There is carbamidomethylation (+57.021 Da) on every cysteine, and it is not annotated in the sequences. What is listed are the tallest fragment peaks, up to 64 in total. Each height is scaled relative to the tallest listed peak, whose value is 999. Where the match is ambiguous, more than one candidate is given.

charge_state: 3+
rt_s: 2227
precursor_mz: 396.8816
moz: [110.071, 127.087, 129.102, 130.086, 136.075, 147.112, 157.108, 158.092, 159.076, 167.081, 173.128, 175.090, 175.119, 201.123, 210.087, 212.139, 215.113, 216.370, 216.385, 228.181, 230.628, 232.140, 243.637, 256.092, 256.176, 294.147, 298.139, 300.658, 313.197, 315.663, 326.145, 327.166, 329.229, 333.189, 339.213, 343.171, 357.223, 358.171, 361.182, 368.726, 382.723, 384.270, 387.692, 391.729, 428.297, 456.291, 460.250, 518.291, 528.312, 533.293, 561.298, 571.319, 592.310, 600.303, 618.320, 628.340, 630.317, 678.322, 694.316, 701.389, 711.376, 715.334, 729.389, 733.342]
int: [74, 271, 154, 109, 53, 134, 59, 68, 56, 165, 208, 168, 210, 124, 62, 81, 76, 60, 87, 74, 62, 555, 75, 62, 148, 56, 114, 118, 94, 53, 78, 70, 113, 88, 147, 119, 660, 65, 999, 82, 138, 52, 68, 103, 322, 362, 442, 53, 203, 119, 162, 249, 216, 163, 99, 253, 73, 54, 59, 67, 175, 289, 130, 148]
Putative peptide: RVTVN[Deamidated]GTVEGR
ID confidence: 0.99
Calculated mass: 1187.6258 Da; Intensity explained: 67%; Backbone bonds with an ion: 9 of 10; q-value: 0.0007
Interpreted peaks: 175.119: y_1, 232.140: y_2, 361.182: y_3, 460.250: y_4, 230.628: y_4 2+, 561.298: y_5, 618.320: y_6, 733.342: y_7, 256.176: b_2, 357.223: b_3, 456.291: b_4, 571.319: b_5, 628.340: b_6, 729.389: b_7, 157.108: y_1-H2O, 158.092: y_1-NH3, 215.113: y_2-NH3, 343.171: y_3-H2O, 600.303: y_6-H2O, 300.658: y_6-H2O 2+, 715.334: y_7-H2O, 358.171: y_7-H2O 2+, 339.213: b_3-H2O, 711.376: b_7-H2O, 228.181: a_2, 329.229: a_3, 428.297: a_4, 701.389: a_7, 159.076: GT internal, 173.128: VT-CO internal, 201.123: VT internal

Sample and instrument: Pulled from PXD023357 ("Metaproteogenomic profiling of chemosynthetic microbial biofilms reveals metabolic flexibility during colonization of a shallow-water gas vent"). The sample: organism: microbial mat metagenome (Epsilon- and Gammaproteobacteria); material: filamentous microbial biofilm; setting: shallow-water marine gas vent, about 3 m depth; extract: total protein, Laemmli buffer and urea, in-gel trypsin digest; method: label-free nanoLC-MS/MS, C18, Q Exactive HF, data-dependent acquisition. The sample was digested using trypsin.